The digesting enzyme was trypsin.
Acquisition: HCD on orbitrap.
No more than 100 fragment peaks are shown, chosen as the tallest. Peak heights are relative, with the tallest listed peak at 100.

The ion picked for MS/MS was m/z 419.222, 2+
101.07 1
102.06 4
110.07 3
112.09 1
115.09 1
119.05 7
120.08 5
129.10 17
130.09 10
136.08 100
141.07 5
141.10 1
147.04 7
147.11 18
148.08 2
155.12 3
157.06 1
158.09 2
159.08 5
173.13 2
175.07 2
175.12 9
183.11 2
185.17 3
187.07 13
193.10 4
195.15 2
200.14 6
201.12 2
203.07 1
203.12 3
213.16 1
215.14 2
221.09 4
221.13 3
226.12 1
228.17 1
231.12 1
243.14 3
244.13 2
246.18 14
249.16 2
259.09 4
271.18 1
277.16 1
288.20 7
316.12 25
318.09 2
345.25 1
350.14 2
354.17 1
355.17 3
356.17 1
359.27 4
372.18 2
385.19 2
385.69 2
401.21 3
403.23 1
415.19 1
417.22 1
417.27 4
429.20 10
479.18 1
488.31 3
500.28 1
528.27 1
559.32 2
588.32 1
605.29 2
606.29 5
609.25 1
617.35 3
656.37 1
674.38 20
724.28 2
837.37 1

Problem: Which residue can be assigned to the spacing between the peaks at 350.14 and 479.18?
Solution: Between the peaks lies a gap of 129.04, matching glutamate (E), for which the residue mass is 129.04.

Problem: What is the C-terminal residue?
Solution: Lysine [K].

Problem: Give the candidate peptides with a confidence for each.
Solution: YGEELVK
Match probability: 99%

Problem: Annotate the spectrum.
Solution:
mz,ion
136.08,Imm-Y
316.12,int. GEE
674.38,y6
147.11,y1
129.10,y1-H2O
246.18,y2
187.07,int. GE
130.09,y1-NH3
429.20,int. GEEL
159.08,int. GE-CO
102.06,Imm-E
359.27,y3
193.10,a2
259.09,int. EE
221.09,b2
488.31,y4
243.14,int. EL
617.35,y5
185.17,int. LV-CO
372.18,int. EEL
215.14,int. EL-CO
350.14,b3
228.17,y2-H2O
479.18,b4
213.16,int. LV
656.37,y6-H2O
354.17,int. EEL-H2O